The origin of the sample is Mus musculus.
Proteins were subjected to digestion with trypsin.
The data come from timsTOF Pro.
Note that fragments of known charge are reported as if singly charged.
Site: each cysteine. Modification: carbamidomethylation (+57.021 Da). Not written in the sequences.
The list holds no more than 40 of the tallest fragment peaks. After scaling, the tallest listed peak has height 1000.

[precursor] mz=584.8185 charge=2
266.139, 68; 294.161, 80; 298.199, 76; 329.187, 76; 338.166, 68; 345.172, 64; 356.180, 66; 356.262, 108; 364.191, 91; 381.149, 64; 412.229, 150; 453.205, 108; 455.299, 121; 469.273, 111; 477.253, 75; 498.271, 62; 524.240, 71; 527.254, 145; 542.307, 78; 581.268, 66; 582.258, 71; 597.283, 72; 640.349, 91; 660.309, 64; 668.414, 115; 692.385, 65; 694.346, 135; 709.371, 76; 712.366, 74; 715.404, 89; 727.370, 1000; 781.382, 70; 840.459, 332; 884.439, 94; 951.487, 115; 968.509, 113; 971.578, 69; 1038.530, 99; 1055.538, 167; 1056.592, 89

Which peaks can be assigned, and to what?
727.370 is y_6 | 840.459 is y_7 | 1055.538 is y_9 | 412.229 is y_3 | 527.254 is y_4 | 951.487 is y_8-NH3 | 968.509 is y_8 | 453.205 is int SLDH | 1038.530 is y_9-NH3 | 364.191 is y_6++ | 640.349 is y_5 | 329.187 is b_3 | 709.371 is y_6-H2O | 381.149 is int DHQ

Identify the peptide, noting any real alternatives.
LSQISLDHQK (almost certain, 99%)

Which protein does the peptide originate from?
Fibrous sheath-interacting protein 2 (Fsip2, A2ARZ3), residues 437 to 446.

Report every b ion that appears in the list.
b3.

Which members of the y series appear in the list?
y3, y4, y5, y6, y7, y8 and y9.